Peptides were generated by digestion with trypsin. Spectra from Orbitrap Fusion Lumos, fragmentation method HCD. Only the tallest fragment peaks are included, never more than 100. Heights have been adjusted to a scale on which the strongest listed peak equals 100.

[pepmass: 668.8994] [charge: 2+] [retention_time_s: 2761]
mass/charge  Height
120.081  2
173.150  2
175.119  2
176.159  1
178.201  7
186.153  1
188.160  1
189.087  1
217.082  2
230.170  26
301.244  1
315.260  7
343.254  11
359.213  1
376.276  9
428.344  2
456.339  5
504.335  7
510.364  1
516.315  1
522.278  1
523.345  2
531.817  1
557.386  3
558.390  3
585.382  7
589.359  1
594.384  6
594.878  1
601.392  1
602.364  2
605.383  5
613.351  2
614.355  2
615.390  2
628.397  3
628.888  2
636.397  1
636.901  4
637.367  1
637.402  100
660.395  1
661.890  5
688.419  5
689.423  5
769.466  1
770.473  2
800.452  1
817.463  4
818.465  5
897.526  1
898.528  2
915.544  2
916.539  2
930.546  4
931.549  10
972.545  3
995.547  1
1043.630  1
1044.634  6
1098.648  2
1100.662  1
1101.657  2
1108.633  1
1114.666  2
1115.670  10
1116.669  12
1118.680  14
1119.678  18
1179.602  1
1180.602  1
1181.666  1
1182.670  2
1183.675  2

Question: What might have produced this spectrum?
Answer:
1. [TMT6plex]-LLEM[Oxidation]TQK[TMT6plex], 0.98

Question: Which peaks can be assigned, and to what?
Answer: 230.170 intact tag, 315.260 a1, 343.254 b1, 376.276 y1, 428.344 a2, 456.339 b2, 504.335 y2, 557.386 a3, 585.382 b3, 605.383 y3, 636.901 precursor-CH4SO++, 688.419 y4-CH4SO, 769.466 b5-CH4SO, 817.463 y5-CH4SO, 897.526 b6-CH4SO, 930.546 y6-CH4SO

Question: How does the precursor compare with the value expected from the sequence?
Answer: Theoretical m/z 668.8992; mass error +0.4 ppm.

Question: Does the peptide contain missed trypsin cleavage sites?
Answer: Zero.

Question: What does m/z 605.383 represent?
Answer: At m/z 605.383: y3, corresponding to the last 3 residues (TQK), charge 1+.

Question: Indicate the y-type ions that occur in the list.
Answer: y1, y2 and y3.